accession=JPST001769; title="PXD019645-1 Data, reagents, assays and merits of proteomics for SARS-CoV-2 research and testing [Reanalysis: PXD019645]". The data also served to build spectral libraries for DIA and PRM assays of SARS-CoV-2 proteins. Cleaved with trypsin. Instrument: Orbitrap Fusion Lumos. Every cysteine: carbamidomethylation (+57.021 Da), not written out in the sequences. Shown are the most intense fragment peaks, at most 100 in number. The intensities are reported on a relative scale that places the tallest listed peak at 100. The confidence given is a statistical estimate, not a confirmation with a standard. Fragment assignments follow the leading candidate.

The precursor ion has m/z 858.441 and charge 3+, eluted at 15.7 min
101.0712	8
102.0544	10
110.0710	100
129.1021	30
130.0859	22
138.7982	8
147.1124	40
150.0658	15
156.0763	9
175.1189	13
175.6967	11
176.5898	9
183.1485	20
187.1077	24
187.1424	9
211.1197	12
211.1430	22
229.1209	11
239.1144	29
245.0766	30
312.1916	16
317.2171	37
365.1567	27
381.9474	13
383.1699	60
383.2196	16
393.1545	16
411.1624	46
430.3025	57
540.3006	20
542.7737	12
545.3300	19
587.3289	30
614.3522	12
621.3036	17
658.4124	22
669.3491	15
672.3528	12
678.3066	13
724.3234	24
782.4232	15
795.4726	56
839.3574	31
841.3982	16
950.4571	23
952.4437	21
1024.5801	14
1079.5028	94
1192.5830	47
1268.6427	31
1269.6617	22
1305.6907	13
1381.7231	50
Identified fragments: Imm-Q (101.0712) | Imm-E (102.0544) | Imm-H (110.0710) | y1-H2O (129.1021) | y1-NH3 (130.0859) | y1 (147.1124) | int(PL-CO) (183.1485) | int(TH-CO) (211.1197) | int(PL) (211.1430) | int(TH) (239.1144) | int(DE) (245.0766) | int(PLT) (312.1916) | y3 (317.2171) | a4 (383.1699) | b4-H2O (393.1545) | b4 (411.1624) | y4 (430.3025) | int(PLTLD) (540.3006) | y5 (545.3300) | b6 (621.3036) | y6 (658.4124) | int(PLTLDE) (669.3491) | y7 (795.4726) | b9 (950.4571) | y9 (1024.5801) | b10 (1079.5028) | b11 (1192.5830) | y11 (1268.6427) | y12 (1381.7231)
First choice: GDTHPLTLDEILDETQHLDIGLK
Estimated confidence: near certain
Modified residues: none | Molecular formula: C112H181N29O40 | Share of listed intensity explained: 71% | Bond coverage: 13 of 22 | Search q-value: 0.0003 | Neutral mass: 2572.301 Da | Order taken from the database: G1-H4, P5-L6, T7-D9, D13-E14, T15-Q16, G21-L22